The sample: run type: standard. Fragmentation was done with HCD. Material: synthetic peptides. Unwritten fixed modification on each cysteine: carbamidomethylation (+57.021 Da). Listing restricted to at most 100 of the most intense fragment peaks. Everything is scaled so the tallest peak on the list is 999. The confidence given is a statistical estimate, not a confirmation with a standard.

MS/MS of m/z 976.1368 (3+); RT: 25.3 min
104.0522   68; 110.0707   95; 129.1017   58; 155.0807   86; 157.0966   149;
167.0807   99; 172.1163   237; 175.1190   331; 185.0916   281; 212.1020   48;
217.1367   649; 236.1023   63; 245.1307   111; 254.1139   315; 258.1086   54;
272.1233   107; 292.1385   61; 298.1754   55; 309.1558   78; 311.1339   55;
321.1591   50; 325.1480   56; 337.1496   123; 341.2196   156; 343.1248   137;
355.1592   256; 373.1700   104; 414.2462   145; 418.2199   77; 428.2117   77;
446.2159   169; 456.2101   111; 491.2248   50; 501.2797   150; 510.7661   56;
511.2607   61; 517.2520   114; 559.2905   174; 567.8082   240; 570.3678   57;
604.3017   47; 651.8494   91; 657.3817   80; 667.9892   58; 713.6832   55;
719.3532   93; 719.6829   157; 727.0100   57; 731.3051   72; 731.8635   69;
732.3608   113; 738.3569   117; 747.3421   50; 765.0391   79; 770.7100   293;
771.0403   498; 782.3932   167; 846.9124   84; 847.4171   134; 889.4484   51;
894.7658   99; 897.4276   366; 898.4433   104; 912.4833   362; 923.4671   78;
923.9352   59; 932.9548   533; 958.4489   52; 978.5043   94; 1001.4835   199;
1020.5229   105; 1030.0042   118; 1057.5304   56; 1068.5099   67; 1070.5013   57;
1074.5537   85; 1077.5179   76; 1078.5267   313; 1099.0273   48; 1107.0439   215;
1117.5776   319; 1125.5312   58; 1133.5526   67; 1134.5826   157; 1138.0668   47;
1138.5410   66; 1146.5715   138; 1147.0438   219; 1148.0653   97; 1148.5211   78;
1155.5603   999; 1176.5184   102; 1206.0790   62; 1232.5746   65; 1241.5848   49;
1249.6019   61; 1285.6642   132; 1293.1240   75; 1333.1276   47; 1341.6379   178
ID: MLPSSTPGPGHATETCPAPPGPERSPAAR, 99%
Modified residues: only the fixed ones | Elemental formula: C123H196N38O41S2 | Share of listed intensity explained: 64% | Cleavages seen: 20 of 28 | Residues the ladder does not order: M1-L2, P17-A18, P19-E23, P26-A28
Fragment annotation:
mz,ion
175.1190,y1
414.2462,y4
501.2797,y5
657.3817,y6
1134.5826,y11
567.8082,y11++
651.8494,y13++
731.8635,y14++
782.3932,y15++
846.9124,y16++
897.4276,y17++
932.9548,y18++
1001.4835,y19++
1030.0042,y20++
1078.5267,y21++
1107.0439,y22++
1155.5603,y23++
1206.0790,y24++
1249.6019,y25++
1293.1240,y26++
1341.6379,y27++
894.7658,y27+++
245.1307,b2
1133.5526,b12
923.4671,y9-NH3
1020.5229,y10-NH3
510.7661,y10-NH3++
1117.5776,y11-NH3
559.2905,y11-NH3++
1285.6642,y13-NH3
923.9352,y18-H2O++
1146.5715,y23-H2O++
1147.0438,y23-NH3++
1333.1276,y27-NH3++
217.1367,a2
155.0807,PG internal
157.0966,PS-CO internal
167.0807,PS-H2O internal
185.0916,PS internal
212.1020,GPG internal
254.1139,PSS-H2O internal
272.1233,PSS internal
298.1754,LPS internal
309.1558,PGPG internal
373.1700,PSST internal
446.2159,PGPGH internal
517.2520,PGPGHA internal
104.0522,imm. M
110.0707,imm. H
732.3608,y14++ M+1
847.4171,y16++ M+1